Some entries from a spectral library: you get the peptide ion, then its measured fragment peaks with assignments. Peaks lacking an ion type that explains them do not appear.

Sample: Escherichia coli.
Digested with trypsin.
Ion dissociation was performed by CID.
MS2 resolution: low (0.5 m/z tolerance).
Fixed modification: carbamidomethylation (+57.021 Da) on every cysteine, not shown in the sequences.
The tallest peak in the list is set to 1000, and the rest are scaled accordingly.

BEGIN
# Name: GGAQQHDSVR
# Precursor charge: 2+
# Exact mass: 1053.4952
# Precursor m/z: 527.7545
       No.         mz    rel_int Annotation
-------------------------------------------
         1      175.2        123         y1
         2      186.1         94         b3
         3      257.1         46     y2-NH3
         4      274.2         76         y2
         5      296.2         34     b4-H2O
         6      297.2         61     b4-NH3
         7      314.1        131         b4
         8      361.2        629         y3
         9      362.3        184 y3 isotope
        10      435.3        111       y7++
        11      442.3        112         b5
        12      458.2         29     y4-H2O
        13      470.9        508       y8++
        14      476.2        551         y4
        15      477.4        121 y4 isotope
        16      499.4        173       y9++
        17      579.3        291         b6
        18      580.3         80 b6 isotope
        19      613.3       1000         y5
        20      614.3        237 y5 isotope
        21      677.3         36     b7-NH3
        22      694.3        515         b7
        23      695.3        106 b7 isotope
        24      723.3         94     y6-H2O
        25      724.3        157     y6-NH3
        26      725.3         30 y6-NH3 isotope
        27      741.4        769         y6
        28      742.4        217 y6 isotope
        29      781.3         68         b8
        30      782.3         30 b8 isotope
        31      862.4         95     b9-H2O
        32      869.4         88         y7
        33      880.4        256         b9
        34      881.4         96 b9 isotope
END
Estimated probability: 99%

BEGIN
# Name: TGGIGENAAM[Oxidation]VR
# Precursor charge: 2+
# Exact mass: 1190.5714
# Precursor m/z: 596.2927
       No.         mz    rel_int Annotation
-------------------------------------------
         1      175.1         25         y1
         2      216.2        102         b3
         3      274.2         75         y2
         4      301.1        218         a4
         5      329.2        129         b4
         6      358.2         23         a5
         7      368.2         49     b5-H2O
         8      386.2         34         b5
         9      421.2        127         y3
        10      422.1         19 y3 isotope
        11      487.3         29         a6
        12      492.3        263         y4
        13      493.2         68 y4 isotope
        14      497.2         97     b6-H2O
        15      498.1         21 b6-H2O isotope
        16      515.3         62         b6
        17      516.4         25 b6 isotope
        18      517.4        216      y10++
        19      563.3        138         y5
        20      587.1        268    p-H2O++
        21      611.3         33     b7-H2O
        22      612.2         57     b7-NH3
        23      613.2         19 b7-NH3 isotope
        24      677.3        323         y6
        25      678.4         69 y6 isotope
        26      682.4         39     b8-H2O
        27      683.3        104     b8-NH3
        28      684.3         20 b8-NH3 isotope
        29      700.3         90         b8
        30      701.4         31 b8 isotope
        31      753.4         50     b9-H2O
        32      754.4         83     b9-NH3
        33      771.4         47         b9
        34      772.4         18 b9 isotope
        35      806.4        167         y7
        36      807.6         62 y7 isotope
        37      846.4         27     y8-NH3
        38      863.4       1000         y8
        39      864.4        323 y8 isotope
        40      900.4         47    b10-H2O
        41      918.4         61        b10
        42      976.5         22         y9
        43      999.5         30    b11-H2O
        44     1017.5         97        b11
        45     1018.4         38 b11 isotope
END
Estimated probability: 99%

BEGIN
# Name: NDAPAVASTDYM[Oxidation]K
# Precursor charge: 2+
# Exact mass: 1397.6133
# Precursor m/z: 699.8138
       No.         mz    rel_int Annotation
-------------------------------------------
         1      230.1        100         b2
         2      284.1         42     b3-NH3
         3      301.2        258         b3
         4      451.2         27     b5-H2O
         5      452.2         28     b5-NH3
         6      457.2         38         y3
         7      469.2         38         b5
         8      470.1         13 b5 isotope
         9      540.3         24         a6
        10      549.9        441      y10++
        11      551.2         86     b6-NH3
        12      552.2         16 b6-NH3 isotope
        13      568.2        177         b6
        14      569.2         39 b6 isotope
        15      572.2         73         y4
        16      573.2         11 y4 isotope
        17      585.4        312      y11++
        18      622.3         53     b7-NH3
        19      623.4         14 b7-NH3 isotope
        20      639.3        138         b7
        21      640.3         33 b7 isotope
        22      673.2        102         y5
        23      674.1         36 y5 isotope
        24      691.0        132    p-H2O++
        25      726.3         36         b8
        26      760.3        279         y6
        27      761.3         65 y6 isotope
        28      813.3         24     y7-H2O
        29      827.3         27         b9
        30      828.4         13 b9 isotope
        31      831.3        531         y7
        32      832.4        172 y7 isotope
        33      930.5        140         y8
        34      931.4         39 y8 isotope
        35      942.5         35        b10
        36      943.5         10 b10 isotope
        37     1001.5         28         y9
        38     1098.6       1000        y10
        39     1099.6        460 y10 isotope
        40     1105.5         21        b11
        41     1169.6         71        y11
        42     1170.6         44 y11 isotope
        43     1252.6         43        b12
        44     1253.6         20 b12 isotope
END
Estimated probability: 99%

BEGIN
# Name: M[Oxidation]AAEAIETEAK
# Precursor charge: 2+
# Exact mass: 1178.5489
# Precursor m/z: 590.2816
       No.         mz    rel_int Annotation
-------------------------------------------
         1      191.0         83         a2
         2      218.1         55         y2
         3      219.1        336         b2
         4      290.1        230         b3
         5      347.2         38         y3
         6      401.1         40     b4-H2O
         7      419.2        247         b4
         8      420.1         34 b4 isotope
         9      448.2        224         y4
        10      449.2         39 y4 isotope
        11      462.2         66         a5
        12      490.3        210         b5
        13      491.3         38 b5 isotope
        14      577.3        544         y5
        15      578.2        106 y5 isotope
        16      581.4       1000    p-H2O++
        17      603.2        118         b6
        18      690.4        379         y6
        19      691.4         92 y6 isotope
        20      732.4        152         b7
        21      761.5        823         y7
        22      762.4        158 y7 isotope
        23      872.5         64     y8-H2O
        24      890.5        777         y8
        25      891.5        281 y8 isotope
        26      961.5        713         y9
        27     1032.5         40        y10
        28     1033.5        132        b10
END
Estimated probability: 99%